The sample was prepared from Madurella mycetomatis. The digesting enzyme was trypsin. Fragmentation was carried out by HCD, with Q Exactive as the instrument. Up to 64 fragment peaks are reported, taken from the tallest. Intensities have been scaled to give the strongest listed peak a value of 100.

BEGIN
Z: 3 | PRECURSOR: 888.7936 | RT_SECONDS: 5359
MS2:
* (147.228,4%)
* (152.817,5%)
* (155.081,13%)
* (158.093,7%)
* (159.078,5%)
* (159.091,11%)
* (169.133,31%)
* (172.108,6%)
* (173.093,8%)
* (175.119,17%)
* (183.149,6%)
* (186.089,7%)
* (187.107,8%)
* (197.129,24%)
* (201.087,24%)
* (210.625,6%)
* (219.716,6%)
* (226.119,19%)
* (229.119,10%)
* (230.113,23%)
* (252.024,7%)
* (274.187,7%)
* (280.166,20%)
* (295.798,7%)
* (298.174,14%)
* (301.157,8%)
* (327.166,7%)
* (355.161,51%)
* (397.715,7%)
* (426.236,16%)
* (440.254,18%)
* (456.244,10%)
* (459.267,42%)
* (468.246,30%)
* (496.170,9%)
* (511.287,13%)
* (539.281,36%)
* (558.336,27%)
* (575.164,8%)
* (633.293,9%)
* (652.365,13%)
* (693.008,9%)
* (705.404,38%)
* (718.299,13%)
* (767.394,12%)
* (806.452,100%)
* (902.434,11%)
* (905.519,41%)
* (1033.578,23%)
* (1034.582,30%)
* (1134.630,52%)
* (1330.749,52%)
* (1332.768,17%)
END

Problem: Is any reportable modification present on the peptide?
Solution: No, none.

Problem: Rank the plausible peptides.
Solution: EAYPGAELAIDGFPVTQVTFVGQVR (high, 99%)

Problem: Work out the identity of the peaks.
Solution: 175.119 is y_1, 274.187 is y_2, 459.267 is y_4, 558.336 is y_5, 705.404 is y_6, 806.452 is y_7, 905.519 is y_8, 1033.578 is y_9, 1134.630 is y_10, 1330.749 is y_12, 201.087 is b_2, 718.299 is b_7, 902.434 is b_9, 158.093 is y_1-NH3, 173.093 is a_2, 155.081 is int PG, 169.133 is int PV-CO, 186.089 is int GQ, 197.129 is int PV, 226.119 is int PGA, 229.119 is int ID, 230.113 is int TQ, 280.166 is int PVT-H2O, 298.174 is int PVT, 355.161 is int PGAE, 426.236 is int PVTQ, 468.246 is int PGAEL, 539.281 is int PGAELA

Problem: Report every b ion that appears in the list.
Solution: b2, b7 and b9.

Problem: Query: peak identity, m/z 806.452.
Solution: For m/z 806.452, the assignment is y_7: the last 7 residues (TFVGQVR), charge 1+.